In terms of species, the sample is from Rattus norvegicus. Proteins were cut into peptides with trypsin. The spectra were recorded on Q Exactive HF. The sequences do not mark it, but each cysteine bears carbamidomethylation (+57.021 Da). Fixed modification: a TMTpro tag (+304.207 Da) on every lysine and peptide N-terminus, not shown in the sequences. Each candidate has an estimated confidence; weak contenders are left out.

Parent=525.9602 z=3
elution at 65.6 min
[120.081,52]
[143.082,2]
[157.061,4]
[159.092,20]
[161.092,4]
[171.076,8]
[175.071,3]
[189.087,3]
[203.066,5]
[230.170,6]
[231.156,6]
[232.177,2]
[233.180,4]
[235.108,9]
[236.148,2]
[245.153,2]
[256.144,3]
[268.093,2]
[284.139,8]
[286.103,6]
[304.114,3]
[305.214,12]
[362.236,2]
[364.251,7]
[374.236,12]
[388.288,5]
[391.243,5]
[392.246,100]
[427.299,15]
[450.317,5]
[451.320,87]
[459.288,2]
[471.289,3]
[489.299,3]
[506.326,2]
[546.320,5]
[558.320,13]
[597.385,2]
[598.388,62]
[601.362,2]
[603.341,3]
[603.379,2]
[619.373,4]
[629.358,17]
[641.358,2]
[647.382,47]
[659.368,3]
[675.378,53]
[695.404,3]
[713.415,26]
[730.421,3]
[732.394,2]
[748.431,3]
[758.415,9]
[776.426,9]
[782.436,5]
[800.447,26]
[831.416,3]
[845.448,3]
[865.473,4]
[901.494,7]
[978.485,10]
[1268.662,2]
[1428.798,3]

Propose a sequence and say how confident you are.
SPWTSDFK - 0.99

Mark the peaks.
451.320 -> y1 | 598.388 -> y2 | 713.415 -> y3 | 800.447 -> y4 | 901.494 -> y5 | 392.246 -> b1 | 489.299 -> b2 | 675.378 -> b3 | 776.426 -> b4 | 978.485 -> b6 | 695.404 -> y3-H2O | 782.436 -> y4-H2O | 471.289 -> b2-H2O | 758.415 -> b4-H2O | 845.448 -> b5-H2O | 364.251 -> a1 | 647.382 -> a3 | 748.431 -> a4 | 161.092 -> internal TS-CO | 171.076 -> internal TS-H2O | 175.071 -> internal SD-CO | 189.087 -> internal TS | 203.066 -> internal SD | 256.144 -> internal PW-CO | 284.139 -> internal PW | 286.103 -> internal TSD-H2O | 304.114 -> internal TSD | 120.081 -> immonium F | 159.092 -> immonium W | 305.214 -> whole tag